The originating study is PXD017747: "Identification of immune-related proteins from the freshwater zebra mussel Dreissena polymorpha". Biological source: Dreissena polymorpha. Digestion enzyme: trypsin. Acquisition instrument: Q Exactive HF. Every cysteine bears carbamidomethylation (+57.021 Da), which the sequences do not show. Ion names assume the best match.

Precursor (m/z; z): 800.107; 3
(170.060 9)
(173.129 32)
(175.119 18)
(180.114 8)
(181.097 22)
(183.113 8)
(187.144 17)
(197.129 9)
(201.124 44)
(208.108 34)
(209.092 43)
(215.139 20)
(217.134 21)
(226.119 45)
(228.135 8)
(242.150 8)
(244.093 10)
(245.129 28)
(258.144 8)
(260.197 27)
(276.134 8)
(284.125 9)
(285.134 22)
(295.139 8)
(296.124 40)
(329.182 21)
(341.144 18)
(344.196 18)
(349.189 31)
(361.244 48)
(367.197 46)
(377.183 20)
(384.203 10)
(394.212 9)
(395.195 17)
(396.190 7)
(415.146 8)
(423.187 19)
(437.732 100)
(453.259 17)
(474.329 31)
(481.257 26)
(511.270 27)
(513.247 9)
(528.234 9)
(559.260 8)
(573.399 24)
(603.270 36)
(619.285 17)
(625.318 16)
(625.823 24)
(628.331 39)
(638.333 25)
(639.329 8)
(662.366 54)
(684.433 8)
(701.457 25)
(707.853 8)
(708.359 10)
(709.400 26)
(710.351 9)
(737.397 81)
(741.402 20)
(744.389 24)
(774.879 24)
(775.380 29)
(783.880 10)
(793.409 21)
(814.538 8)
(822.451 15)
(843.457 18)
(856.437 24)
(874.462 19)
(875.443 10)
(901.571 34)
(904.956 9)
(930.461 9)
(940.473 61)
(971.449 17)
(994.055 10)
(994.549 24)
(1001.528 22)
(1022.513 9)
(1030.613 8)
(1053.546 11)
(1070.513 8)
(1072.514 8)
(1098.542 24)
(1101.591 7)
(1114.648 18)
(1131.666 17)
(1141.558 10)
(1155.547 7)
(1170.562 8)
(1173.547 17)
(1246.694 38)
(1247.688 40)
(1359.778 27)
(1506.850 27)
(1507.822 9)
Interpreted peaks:
260.197  y2 +IK
361.244  y3 +T
474.329  y4 +I
573.399  y5 +V
701.457  y6 +Q
814.538  y7 +I
901.571  y8 +S
1030.613  y9 +E
1131.666  y10 +T
1246.694  y11 +D
1359.778  y12 +I
1506.850  y13 +F
822.451  y14++ +H
994.055  y17++ +PFV
226.119  b2 +QP
684.433  y6-NH3
1114.648  y10-NH3
208.108  b2-H2O
209.092  b2-NH3
295.139  b3-H2O
296.124  b3-NH3
394.212  b4-H2O
395.195  b4-NH3
638.333  b6-H2O
737.397  b7-H2O
874.462  b8-H2O
875.443  b8-NH3
437.732  b8-H2O++
1022.513  b9-NH3
511.270  b9-H2O++
625.318  b11-H2O++
625.823  b11-NH3++
783.880  b14-H2O++
904.956  b16-NH3++
173.129  internal-SI-CO
183.113  internal-SI-H2O
187.144  internal-IT-CO
197.129  internal-VP
201.124  internal-SI
215.139  internal-IT
217.134  internal-PF-CO
228.135  internal-QV
242.150  internal-IQ
245.129  internal-PF
285.134  internal-HF
329.182  internal-SIQ
344.196  internal-VPF
384.203  internal-FVH
481.257  internal-PFVH
513.247  internal-HFID
994.549  y17++ iso1
1247.688  y11 iso1
ID: QPSVPFVHFIDTESIQVITIK (99%)
Chemical formula: C112H176N26O32 | Intensity explained: 59% | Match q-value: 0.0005 | Organism: Dreissena polymorpha | Residues the ladder does not order: Q1-P2, S3-V4, P5-V7, I20-K21
Probable co-eluting peptide: QDLTAVTVCFWMK [z=2] - b2 244.093, b6 628.331, y7 971.449, y8 1070.513, y9 1141.558